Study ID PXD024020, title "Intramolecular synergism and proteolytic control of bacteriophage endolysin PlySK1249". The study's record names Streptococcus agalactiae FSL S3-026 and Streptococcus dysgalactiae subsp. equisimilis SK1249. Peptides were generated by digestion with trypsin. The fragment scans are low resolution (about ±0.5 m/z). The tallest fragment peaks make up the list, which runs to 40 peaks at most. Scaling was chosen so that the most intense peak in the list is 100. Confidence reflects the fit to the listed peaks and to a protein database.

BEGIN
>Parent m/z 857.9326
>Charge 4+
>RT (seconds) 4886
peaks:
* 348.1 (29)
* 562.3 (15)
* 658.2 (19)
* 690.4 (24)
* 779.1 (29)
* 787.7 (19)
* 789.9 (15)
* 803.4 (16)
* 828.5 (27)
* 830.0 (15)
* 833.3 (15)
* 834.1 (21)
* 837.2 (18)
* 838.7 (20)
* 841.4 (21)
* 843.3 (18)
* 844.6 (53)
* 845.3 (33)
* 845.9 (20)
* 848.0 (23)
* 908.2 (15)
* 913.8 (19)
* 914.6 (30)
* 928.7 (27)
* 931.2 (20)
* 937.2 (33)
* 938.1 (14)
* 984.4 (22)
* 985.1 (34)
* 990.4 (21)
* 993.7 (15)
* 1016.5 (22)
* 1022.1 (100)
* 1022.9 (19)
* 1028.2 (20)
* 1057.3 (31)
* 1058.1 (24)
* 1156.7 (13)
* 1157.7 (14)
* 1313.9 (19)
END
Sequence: ESQQSELEAQNAQLEAVSQQLGQEIQTLSNK
How sure: 90%
Modifications: none
Calculated mass: 3427.6703 Da
Mass error: +9.0 ppm
Intensity explained: 31%
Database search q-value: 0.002
Termini: one end was not made by the enzyme
Residues the ladder does not order: E1-E8, A9-A12, S18-L21, G22-E24, T27-L28, S29-K31
Labelled peaks: 348.1 = y3, 562.3 = y5, 690.4 = y6, 787.7 = y14^2, 803.4 = y7, 837.2 = y15^2, 843.3 = b15^2, 928.7 = b17^2 or y17-NH3^2, 931.2 = b8, 937.2 = y17^2, 993.7 = y18^2, 1057.3 = y19^2, 1156.7 = b21^2, 1313.9 = b24^2